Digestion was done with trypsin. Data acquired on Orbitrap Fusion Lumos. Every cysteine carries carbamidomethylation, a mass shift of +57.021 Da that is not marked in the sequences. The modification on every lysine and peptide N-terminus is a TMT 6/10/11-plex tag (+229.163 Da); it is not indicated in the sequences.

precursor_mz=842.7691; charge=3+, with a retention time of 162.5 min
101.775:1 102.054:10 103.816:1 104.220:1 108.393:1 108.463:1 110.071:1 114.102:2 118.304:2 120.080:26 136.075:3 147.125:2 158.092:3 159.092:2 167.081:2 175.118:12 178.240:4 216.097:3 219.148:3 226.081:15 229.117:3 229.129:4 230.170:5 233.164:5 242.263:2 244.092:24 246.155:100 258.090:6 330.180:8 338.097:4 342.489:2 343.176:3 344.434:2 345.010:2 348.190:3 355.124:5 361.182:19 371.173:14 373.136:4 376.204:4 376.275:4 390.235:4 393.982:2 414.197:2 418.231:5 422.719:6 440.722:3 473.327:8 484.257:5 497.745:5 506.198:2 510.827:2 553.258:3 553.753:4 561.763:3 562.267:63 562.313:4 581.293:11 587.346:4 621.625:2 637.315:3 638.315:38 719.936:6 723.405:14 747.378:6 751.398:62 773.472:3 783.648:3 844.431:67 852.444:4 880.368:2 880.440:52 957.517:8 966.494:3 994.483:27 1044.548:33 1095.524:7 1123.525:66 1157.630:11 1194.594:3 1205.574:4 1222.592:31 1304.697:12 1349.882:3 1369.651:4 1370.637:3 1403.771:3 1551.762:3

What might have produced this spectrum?
1. GMYGIENEVFLSLPCILN[Deamidated]AR | very strong

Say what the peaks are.
102.054 → imm E
120.080 → imm F
136.075 → imm Y
158.092 → y1-NH3
175.118 → y1
216.097 → int EN-CO
226.081 → int EN-H2O
229.117 → int EV
229.129 → y2-NH3
230.170 → tag ion
244.092 → int EN
246.155 → y2
258.090 → int PC
330.180 → int FLS-H2O
348.190 → int FLS
355.124 → int ENE-H2O
361.182 → y3
371.173 → int LPC
373.136 → int ENE
390.235 → a2
414.197 → int GIEN
418.231 → b2
422.719 → y7^2
484.257 → int LPCI
581.293 → b3
587.346 → y5
638.315 → b4
723.405 → a5
747.378 → y6
751.398 → b5
844.431 → y7
852.444 → a6
880.440 → b6
957.517 → y8
966.494 → a7
994.483 → b7
1044.548 → y9
1095.524 → a8
1123.525 → b8
1157.630 → y10
1194.594 → a9
1205.574 → b9-NH3
1222.592 → b9
1304.697 → y11
1369.651 → b10
1403.771 → y12
1551.762 → b12-H2O

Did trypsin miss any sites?
The peptide contains none.

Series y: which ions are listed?
y1, y2, y3, y5, y6, y7, y8, y9, y10, y11 and y12.

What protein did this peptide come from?
L-lactate dehydrogenase (LDHB, A0ABI7YQD8), residues 297 to 316.

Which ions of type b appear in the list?
b2, b3, b4, b5, b6, b7, b8, b9 and b10.